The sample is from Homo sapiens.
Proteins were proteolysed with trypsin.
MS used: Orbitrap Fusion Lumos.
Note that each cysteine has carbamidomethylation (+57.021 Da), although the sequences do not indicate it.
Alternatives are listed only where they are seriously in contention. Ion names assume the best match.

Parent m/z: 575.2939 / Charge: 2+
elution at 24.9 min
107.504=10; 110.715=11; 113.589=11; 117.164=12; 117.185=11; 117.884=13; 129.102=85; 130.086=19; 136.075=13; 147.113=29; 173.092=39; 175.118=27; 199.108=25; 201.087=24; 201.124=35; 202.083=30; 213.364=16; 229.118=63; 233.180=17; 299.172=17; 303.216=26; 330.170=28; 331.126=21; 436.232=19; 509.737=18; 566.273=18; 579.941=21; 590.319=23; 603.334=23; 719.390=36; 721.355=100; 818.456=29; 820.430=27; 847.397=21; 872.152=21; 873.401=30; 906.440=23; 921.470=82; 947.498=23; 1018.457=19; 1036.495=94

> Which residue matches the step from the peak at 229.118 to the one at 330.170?
Delta = 101.052; match: threonine (T) (residue mass 101.048).

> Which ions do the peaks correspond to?
y1 +K = 147.113; y5 = 590.319; y6 +M = 721.355; y7 +V = 820.430; y8 +T = 921.470; y9 +D = 1036.495; b2 +ID = 229.118; b3 +T = 330.170; y1-H2O = 129.102; y1-NH3 = 130.086; a2 = 201.124

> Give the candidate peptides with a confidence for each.
IDTVMEEGKK
Match probability: 99%

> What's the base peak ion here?
The ion at m/z 721.355 is y6, corresponding to the last 6 residues (MEEGKK), charge 1+.

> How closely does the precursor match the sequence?
Computed m/z 575.2946, giving -1.3 ppm error.

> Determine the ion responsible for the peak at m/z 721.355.
The ion observed at m/z 721.355 is y6. It represents the last 6 residues (MEEGKK), charge 1+.